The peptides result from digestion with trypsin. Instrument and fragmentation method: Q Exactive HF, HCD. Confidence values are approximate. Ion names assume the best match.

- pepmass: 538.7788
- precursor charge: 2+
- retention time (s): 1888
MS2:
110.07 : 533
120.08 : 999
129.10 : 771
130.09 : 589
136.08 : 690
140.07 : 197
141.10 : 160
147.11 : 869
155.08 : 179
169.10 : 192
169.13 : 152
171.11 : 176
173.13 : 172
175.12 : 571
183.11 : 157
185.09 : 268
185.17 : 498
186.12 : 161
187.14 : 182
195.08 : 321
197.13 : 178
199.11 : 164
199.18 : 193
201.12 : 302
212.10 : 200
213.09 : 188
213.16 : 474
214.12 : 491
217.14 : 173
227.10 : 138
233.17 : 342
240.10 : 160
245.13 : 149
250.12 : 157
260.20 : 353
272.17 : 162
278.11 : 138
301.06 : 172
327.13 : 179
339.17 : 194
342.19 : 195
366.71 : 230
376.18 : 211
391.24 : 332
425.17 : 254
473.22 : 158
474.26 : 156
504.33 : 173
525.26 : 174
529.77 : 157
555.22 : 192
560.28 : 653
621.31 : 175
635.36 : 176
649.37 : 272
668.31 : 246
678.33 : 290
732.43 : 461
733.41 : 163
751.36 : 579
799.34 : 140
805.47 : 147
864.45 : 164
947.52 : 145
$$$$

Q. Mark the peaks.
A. y1 +K at 147.11 | y2 +L at 260.20 | y3 +M at 391.24 | y4 +I at 504.33 | y5 +M at 635.36 | y6^2 +P at 366.71 | y1-18 at 129.10 | y1-17 at 130.09 | b2-18 at 212.10 | b2-17 at 213.09 | b3-18 at 327.13 | b4-17 at 425.17 | b5-18 at 555.22 | b6-18 at 668.31 | b7-18 at 799.34 | p-18^2 at 529.77 | PMI internal at 342.19 | PMIM internal at 473.22

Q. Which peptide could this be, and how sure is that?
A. QTDPMIMLK (firm, 99%)

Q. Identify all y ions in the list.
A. y1, y2, y3, y4, y5 and y6.

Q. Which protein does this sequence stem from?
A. WD40 repeat-containing protein SMU1 (SMU1, Q2TAY7), residues 99 to 107.

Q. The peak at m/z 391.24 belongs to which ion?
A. Ion y3 is the peak at m/z 391.24: the last 3 residues (MLK), charge 1+.